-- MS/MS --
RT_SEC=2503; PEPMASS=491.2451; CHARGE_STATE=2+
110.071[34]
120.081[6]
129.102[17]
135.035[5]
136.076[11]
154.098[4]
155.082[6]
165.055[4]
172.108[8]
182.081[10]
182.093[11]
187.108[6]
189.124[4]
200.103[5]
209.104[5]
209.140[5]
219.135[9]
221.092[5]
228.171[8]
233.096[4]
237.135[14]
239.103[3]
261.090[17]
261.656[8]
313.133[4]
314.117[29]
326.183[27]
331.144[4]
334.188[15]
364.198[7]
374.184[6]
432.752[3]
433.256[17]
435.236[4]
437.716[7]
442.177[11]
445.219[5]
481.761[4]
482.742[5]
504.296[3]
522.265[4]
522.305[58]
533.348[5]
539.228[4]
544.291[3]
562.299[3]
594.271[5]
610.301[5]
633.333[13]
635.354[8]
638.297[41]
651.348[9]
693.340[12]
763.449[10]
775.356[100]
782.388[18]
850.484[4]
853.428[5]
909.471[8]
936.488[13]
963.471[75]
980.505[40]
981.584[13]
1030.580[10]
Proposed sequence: QAMEPVHVA (confidence 99%)
Mods: none
Calculated mass: 980.4750 Da
Mass error: +0.7 ppm
Intensity explained: 57%
Backbone bonds with an ion: 6 of 8
From protein: 26S proteasome non-ATPase regulatory subunit 5 (PSMD5, Q16401)
Protein's organism: Homo sapiens
Precursor neutral mass: 980.476 Da
Order taken from the database: P5-V6, V8-A9
Peaks accounted for: 775.356 (b7-H2O); 522.305 (y5); 638.297 (b6-H2O); 110.071 (imm. H); 314.117 (b3-NH3); 326.183 (y3); 782.388 (y7); 433.256 (internal PVHV); 261.090 (internal ME); 334.188 (internal PVH); 237.135 (internal VH); 633.333 (y6-H2O); 182.093 (b2-H2O); 442.177 (b4-H2O); 651.348 (y6); 261.656 (y5²⁺); 172.108 (a2); 437.716 (b8-H2O²⁺); 853.428 (y8); 200.103 (b2); 209.140 (internal VH-CO); 189.124 (y2); 233.096 (internal ME-CO); 539.228 (b5-H2O); 331.144 (b3); 313.133 (b3-H2O)

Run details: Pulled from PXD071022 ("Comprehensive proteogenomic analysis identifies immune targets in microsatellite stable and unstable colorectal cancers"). In terms of species, the sample is from Homo sapiens. Sample details: material: primary tumor tissue (colon); clinical group: colorectal adenocarcinoma; extract: HLA class I peptides (W6/32 immunoprecipitation). No protease step here; the peptides were measured undigested. Mass spectrometer: Orbitrap Ascend.